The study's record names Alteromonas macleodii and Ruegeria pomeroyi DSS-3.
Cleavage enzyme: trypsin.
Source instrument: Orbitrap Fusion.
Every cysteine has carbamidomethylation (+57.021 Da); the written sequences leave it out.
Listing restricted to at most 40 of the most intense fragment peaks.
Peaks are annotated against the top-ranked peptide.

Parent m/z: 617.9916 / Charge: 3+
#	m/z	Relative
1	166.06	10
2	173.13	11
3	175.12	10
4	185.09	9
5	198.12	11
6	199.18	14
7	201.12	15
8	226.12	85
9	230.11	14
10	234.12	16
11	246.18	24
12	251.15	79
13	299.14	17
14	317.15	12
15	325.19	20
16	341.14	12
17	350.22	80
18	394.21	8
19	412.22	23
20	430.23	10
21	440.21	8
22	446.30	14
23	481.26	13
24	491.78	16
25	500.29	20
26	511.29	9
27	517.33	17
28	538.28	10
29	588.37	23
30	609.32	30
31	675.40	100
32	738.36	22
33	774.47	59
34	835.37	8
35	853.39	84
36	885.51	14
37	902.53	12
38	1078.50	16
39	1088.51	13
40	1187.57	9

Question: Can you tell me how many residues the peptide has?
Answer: It has 18 residues.

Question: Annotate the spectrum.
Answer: 675.40 = y7 | 226.12 = int PQ | 853.39 = b8 | 350.22 = b3 | 251.15 = b2 | 774.47 = y8 | 609.32 = b6 | 246.18 = y2 | 588.37 = y6 | 412.22 = int PQVS | 738.36 = b7 | 500.29 = y10^2 | 325.19 = int PQV | 517.33 = y5 | 491.78 = y10-17^2 | 1078.50 = b10 | 201.12 = int SI | 885.51 = y9-17 | 230.11 = int SAA | 446.30 = y4 | 481.26 = b4 | 902.53 = y9 | 341.14 = int DPQ | 317.15 = int SAAS | 173.13 = int SI-28 | 198.12 = int PQ-28 | 538.28 = b5 | 835.37 = b8-18

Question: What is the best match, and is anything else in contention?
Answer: LHVMGAEDPQVSAASIVK
Estimated confidence: very strong, 99%

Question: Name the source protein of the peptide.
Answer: Helicase, ATP-dependent, putative (SPO0373, Q5LXF3, Ruegeria pomeroyi), residues 334 to 351.

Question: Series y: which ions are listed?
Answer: y2, y4, y5, y6, y7, y8, y9 and y10.

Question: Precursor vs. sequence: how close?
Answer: The error is -1.7 ppm, given a calculated m/z of 617.9926.

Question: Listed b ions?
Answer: b2, b3, b4, b5, b6, b7, b8 and b10.